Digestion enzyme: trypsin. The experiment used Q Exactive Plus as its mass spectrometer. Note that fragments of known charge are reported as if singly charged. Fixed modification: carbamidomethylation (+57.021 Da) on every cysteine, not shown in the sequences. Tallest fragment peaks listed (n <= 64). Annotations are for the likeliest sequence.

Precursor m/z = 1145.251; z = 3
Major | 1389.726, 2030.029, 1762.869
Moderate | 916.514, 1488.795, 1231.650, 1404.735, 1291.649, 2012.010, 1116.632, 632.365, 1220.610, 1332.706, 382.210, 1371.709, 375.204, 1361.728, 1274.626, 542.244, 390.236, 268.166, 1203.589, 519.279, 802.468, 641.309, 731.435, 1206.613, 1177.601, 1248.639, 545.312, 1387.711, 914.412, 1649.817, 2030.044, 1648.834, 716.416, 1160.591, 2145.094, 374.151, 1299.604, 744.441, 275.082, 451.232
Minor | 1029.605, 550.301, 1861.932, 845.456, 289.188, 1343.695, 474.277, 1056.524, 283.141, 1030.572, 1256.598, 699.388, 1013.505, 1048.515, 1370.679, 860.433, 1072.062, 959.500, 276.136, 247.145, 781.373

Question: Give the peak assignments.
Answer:
  289.188 y3
  390.236 y4
  519.279 y5
  632.365 y6
  731.435 y7
  802.468 y8
  916.514 y9
  1029.605 y10
  1116.632 y11
  1231.650 y12
  1332.706 y13
  1389.726 y14
  1488.795 y15
  1648.834 y16
  1762.869 y17
  1861.932 y18
  2030.029 y20
  1072.062 y21++
  247.145 b2
  375.204 b3
  474.277 b4
  545.312 b5
  716.416 b6
  845.456 b7
  959.500 b8
  1220.610 b10
  1291.649 b11
  1404.735 b12
  550.301 y11-NH3++
  1371.709 y14-H2O
  2012.010 y20-H2O
  699.388 b6-NH3
  1056.524 b9-NH3
  1203.589 b10-NH3
  1274.626 b11-NH3
  1387.711 b12-NH3
  268.166 internal PAV
  275.082 internal NC
  276.136 internal FQ
  374.151 internal VNC
  382.210 internal PAVN
  542.244 internal PAVNC
  641.309 internal PAVNCV

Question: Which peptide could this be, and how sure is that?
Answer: {"VFQVAK(carb)ENNFALPAVNCVGTDSINAVLETAAK": "90%"}

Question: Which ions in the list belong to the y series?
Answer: y3, y4, y5, y6, y7, y8, y9, y10, y11, y12, y13, y14, y15, y16, y17, y18, y20 and y21.

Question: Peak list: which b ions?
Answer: b2, b3, b4, b5, b6, b7, b8, b10, b11 and b12.

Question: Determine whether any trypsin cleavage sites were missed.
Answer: None present.

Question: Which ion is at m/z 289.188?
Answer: The signal at m/z 289.188 corresponds to y3, namely the last 3 residues (AAK), charge 1+.